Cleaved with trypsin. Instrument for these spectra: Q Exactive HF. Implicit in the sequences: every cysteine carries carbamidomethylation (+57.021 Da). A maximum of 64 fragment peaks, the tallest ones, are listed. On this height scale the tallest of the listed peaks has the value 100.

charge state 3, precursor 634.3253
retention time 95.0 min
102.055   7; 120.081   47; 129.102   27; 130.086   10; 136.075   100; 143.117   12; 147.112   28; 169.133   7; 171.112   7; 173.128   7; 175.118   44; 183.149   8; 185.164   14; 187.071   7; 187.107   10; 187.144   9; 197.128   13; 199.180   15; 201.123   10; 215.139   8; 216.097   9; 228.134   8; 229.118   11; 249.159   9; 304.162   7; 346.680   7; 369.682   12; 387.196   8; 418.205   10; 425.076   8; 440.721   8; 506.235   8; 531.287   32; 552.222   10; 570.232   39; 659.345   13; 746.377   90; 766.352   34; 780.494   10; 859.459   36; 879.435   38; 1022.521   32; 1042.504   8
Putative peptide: EM[Oxidation]HGVPVIYLSQLNER, almost certain, 99%
Formula: C83H133N23O26S; Calculated monoisotopic mass: 1899.9513 Da; Precursor error: +1.5 ppm; Share of listed intensity explained: 67%; Bond coverage: 10 of 15; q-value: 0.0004; Neutral mass: 1899.954 Da
Matched peaks:
a(1)+	102.06
imm(Y)	136.08
internal VP-CO	169.13
internal LS-CO	173.13
y(1)+	175.12
internal VP	197.13
internal LS	201.12
internal SQ	216.10
internal LN	228.13
y(2)+	304.16
y(3)+	418.21
b(5)-CH4SO+	506.24
y(4)+	531.29
b(5)-H2O+	552.22
b(5)+	570.23
y(5)+	659.35
y(6)+	746.38
b(7)+	766.35
y(7)+	859.46
b(8)+	879.44
y(8)+	1022.52
b(9)+	1042.50